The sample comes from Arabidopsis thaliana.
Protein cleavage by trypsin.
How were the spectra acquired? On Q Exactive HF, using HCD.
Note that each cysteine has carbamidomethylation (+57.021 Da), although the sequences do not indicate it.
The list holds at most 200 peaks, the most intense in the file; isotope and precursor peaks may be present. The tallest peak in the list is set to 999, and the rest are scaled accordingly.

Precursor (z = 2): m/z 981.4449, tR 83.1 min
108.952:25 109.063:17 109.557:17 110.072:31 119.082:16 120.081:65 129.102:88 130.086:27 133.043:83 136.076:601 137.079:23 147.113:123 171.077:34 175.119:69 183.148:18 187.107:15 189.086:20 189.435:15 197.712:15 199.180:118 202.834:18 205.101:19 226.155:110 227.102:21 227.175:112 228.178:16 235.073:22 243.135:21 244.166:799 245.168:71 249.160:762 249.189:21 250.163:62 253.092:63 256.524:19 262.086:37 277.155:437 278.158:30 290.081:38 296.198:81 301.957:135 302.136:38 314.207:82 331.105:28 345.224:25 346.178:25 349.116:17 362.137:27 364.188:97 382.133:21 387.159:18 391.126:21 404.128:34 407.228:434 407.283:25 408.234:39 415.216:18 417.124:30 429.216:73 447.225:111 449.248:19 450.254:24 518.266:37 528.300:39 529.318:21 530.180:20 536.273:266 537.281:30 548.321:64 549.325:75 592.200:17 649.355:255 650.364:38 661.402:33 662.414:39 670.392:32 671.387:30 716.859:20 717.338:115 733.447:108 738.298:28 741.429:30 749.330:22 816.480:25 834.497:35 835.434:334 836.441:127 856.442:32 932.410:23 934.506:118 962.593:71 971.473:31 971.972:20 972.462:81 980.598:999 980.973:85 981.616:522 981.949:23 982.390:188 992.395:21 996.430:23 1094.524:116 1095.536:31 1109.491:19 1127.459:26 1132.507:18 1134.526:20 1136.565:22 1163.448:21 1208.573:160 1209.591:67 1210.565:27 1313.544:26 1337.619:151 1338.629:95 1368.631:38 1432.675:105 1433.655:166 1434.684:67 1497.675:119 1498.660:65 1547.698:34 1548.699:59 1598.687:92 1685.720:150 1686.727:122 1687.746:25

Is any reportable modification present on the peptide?
No, there is none to report.

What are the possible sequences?
YLSTCENCVWIEYPK
Match confidence: firm, 99%

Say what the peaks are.
147.113 = y1, 244.166 = y2, 407.228 = y3, 536.273 = y4, 649.355 = y5, 835.434 = y6, 934.506 = y7, 1094.524 = y8, 1208.573 = y9, 1337.619 = y10, 1497.675 = y11, 749.330 = y11++, 1598.687 = y12, 1685.720 = y13, 277.155 = b2, 364.188 = b3, 1127.459 = b9, 1313.544 = b10, 129.102 = y1-H2O, 130.086 = y1-NH3, 226.155 = y2-H2O, 518.266 = y4-H2O, 346.178 = b3-H2O, 447.225 = b4-H2O, 249.160 = a2, 171.077 = internal-ST-H2O, 189.086 = internal-ST, 243.135 = internal-IE, 262.086 = internal-TC, 290.081 = internal-CE, 331.105 = internal-STC-H2O, 349.116 = internal-STC, 391.126 = internal-TCE, 429.216 = internal-WIE, 133.043 = immonium C(cam), 136.076 = immonium Y, 137.079 = immonium Y 13C, 245.168 = y2 13C, 250.163 = a2 13C, 278.158 = b2 13C, 408.234 = y3 13C, 537.281 = y4 13C, 650.364 = y5 13C, 836.441 = y6 13C, 1095.536 = y8 13C, 1338.629 = y10 13C, 1686.727 = y13 13C
Apparently also in the isolation window: LLSVDPSNYDDAPVEGIR (2+, m/z 980.49): 175.119 = y1, 227.175 = b2, 314.207 = b3, 345.224 = y3, 528.300 = b5, 670.392 = y6, 741.429 = y7, 971.473 = y9, 1432.675 = y13, 1547.698 = y14